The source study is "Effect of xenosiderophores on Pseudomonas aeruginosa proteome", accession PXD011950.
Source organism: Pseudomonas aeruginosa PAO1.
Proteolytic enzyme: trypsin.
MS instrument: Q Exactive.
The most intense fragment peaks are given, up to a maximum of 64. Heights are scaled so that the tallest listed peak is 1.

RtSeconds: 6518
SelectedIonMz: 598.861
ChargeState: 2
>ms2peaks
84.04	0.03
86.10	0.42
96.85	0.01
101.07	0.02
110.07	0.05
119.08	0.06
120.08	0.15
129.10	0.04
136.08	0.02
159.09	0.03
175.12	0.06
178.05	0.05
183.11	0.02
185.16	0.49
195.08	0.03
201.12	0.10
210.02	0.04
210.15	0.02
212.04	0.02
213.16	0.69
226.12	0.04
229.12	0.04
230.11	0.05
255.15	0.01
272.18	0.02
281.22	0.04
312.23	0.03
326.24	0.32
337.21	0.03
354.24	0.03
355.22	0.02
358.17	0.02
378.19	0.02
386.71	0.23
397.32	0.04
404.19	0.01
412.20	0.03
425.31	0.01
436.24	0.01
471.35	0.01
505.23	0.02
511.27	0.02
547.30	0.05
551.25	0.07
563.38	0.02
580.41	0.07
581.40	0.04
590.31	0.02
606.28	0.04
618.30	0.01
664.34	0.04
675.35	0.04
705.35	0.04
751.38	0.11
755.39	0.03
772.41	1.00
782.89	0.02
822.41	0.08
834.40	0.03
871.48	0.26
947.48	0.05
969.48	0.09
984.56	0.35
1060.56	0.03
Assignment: LVIVPQWVSR
Reliability: very strong
Theoretical neutral mass: 1195.7077 Da | Share of listed intensity explained: 72% | Bonds covered: 6 of 9 | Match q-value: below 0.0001 | Protein: Pyoverdine synthetase D (pvdD, Q9I182) | Organism: Pseudomonas aeruginosa | Residues whose order the peaks leave open: L1-V2, W7-S9
Labelled peaks: y6 = 772.41, b2 = 213.16, a2 = 185.16, Imm-L/I = 86.10, y8 = 984.56, b3 = 326.24, y7 = 871.48, y6(2+) = 386.71, y1 = 175.12, y4 = 547.30, y5 = 675.35, internal PQ = 226.12, a4 = 397.32, y6-NH3 = 755.39, internal VIV = 312.23, internal PQW = 412.20, Imm-Q-NH3 = 84.04, Imm-W = 159.09, internal VPQW = 511.27, y6-NH3(2+) = 378.19, Imm-Q = 101.07, b4 = 425.31, y7(2+) = 436.24
Probably co-isolated: EVFASLFNDR/2 at m/z 599.30, with b2 = 229.12, y3 = 404.19, y4 = 551.25, y5 = 664.34, y6 = 751.38, y7 = 822.41, y8 = 969.48